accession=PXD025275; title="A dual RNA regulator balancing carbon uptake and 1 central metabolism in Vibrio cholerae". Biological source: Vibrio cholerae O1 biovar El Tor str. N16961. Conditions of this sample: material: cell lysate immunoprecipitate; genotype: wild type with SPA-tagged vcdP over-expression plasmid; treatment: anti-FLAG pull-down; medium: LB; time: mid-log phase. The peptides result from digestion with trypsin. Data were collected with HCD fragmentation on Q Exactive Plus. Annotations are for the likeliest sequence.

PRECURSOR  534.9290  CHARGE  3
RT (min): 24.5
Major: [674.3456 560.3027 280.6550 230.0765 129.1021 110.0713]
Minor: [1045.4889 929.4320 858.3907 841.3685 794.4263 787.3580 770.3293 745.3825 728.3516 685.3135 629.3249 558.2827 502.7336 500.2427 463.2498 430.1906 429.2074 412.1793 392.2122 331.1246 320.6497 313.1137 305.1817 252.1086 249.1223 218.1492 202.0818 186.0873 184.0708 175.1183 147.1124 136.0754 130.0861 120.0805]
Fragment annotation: 147.1124: y_1 +K, 218.1492: y_2 +A, 305.1817: y_3 +S, 392.2122: y_4 +S, 463.2498: y_5 +A, 560.3027: y_6 +P, 280.6550: y_6^2+, 674.3456: y_7 +N, 745.3825: y_8 +A, 1045.4889: y_11 +NDA, 230.0765: b_2 +ND, 331.1246: b_3 +T, 430.1906: b_4 +V, 558.2827: b_5 +K, 787.3580: b_7 +ND, 858.3907: b_8 +A, 929.4320: b_9 +A, 129.1021: y_1-H2O, 130.0861: y_1-NH3, 728.3516: y_8-NH3, 313.1137: b_3-H2O, 412.1793: b_4-H2O, 770.3293: b_7-NH3, 841.3685: b_8-NH3, 202.0818: a_2, 186.0873: internal AN, 429.2074: internal KNDA
Peptide: NDTVKNDAANPASSAK (confident)
Elemental formula: C64H107N21O27
Calculated mass: 1601.7645 Da
Share of listed intensity explained: 76%
Protein: Tim44-like domain-containing protein (VC_1964, Q9KQN4)
Location: 50-65
Stretches of unproven order: N1-D2, N6-D7